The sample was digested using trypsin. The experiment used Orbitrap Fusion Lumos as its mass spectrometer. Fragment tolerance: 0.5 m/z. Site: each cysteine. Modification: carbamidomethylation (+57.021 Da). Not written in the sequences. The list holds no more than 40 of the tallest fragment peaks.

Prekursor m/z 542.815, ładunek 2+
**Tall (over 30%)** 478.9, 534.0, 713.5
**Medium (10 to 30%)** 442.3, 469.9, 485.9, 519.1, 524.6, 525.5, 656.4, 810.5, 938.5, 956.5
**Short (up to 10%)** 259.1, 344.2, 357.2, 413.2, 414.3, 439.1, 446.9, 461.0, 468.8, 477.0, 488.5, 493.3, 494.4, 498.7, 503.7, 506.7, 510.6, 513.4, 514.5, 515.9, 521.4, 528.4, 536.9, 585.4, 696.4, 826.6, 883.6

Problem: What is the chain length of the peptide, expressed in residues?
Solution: Number of residues: 11.

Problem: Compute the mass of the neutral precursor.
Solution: The calculation (m/z − 1.00728) × 2 returns 1083.615 Da.

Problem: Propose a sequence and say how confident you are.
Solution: GGSGLGPRKQK
Conf.: 0.99

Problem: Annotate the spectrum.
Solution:
m/z 259.1: b4
m/z 344.2: a5
m/z 357.2: y6^2+
m/z 414.3: y7^2+
m/z 442.3: y8^2+
m/z 469.9: b10^2+
m/z 485.9: y9^2+
m/z 514.5: y10^2+
m/z 534.0: p-H2O^2+
m/z 656.4: y5
m/z 696.4: y6-NH3
m/z 713.5: y6
m/z 810.5: b9
m/z 826.6: y7
m/z 883.6: y8
m/z 938.5: b10